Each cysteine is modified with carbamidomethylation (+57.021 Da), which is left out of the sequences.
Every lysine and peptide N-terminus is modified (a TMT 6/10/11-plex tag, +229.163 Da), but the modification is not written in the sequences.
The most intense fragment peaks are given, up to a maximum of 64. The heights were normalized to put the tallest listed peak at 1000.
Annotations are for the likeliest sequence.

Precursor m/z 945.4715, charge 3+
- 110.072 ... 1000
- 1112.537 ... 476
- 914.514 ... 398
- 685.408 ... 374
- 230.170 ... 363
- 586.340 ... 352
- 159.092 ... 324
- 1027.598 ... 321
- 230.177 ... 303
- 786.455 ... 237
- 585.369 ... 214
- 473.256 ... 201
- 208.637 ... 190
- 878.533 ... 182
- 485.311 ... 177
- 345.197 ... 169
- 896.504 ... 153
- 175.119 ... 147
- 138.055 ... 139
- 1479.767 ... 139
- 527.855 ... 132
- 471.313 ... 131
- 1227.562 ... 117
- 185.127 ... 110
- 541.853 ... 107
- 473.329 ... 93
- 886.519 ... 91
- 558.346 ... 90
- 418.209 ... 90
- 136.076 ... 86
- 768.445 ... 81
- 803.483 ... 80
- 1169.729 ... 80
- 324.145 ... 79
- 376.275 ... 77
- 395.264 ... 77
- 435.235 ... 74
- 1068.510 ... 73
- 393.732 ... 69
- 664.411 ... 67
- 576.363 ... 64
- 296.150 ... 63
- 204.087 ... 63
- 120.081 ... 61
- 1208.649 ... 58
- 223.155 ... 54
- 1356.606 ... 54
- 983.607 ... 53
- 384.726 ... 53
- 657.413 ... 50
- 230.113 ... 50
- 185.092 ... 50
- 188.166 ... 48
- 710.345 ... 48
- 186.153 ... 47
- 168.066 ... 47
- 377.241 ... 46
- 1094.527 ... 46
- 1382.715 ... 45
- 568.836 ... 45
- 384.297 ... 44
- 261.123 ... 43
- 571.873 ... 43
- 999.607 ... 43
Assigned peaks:
110.07 → imm H
120.08 → imm F
136.08 → imm Y
159.09 → imm W
175.12 → y1
230.11 → internal TQ
230.17 → cleaved tag
261.12 → internal PY
296.15 → internal HW-CO
324.15 → internal HW
345.20 → b1
418.21 → y3-NH3
435.24 → y3
473.26 → b2
558.35 → a3
586.34 → b3
657.41 → a4
685.41 → b4
710.35 → y6
768.45 → b5-H2O
786.46 → b5
886.52 → a6
896.50 → b6-H2O
914.51 → b6
999.61 → a7
1027.60 → b7
1094.53 → y10-H2O
1112.54 → y10
1227.56 → y11
1356.61 → y12
Proposed peptide: DQLVTQLHWQEN[Deamidated]GPTFSSTPYR (confidence 0.99)
Mods: deamidation on N12
Monoisotopic mass: 2833.3874 Da
Error: +1.9 ppm
Explained intensity: 64%
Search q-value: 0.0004
Species: Homo sapiens
Neutral mass: 2833.393 Da

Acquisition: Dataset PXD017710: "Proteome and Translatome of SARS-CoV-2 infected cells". Sample origin: Homo sapiens. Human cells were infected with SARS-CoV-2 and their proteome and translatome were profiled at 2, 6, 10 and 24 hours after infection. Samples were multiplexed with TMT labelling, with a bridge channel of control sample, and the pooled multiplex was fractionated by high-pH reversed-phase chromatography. Conditions of this sample: run type: fraction series; material: cells; fraction: 7. The peptides come from proteins digested with trypsin. Mass spectrometer: Q Exactive HF. Fragmentation method: HCD.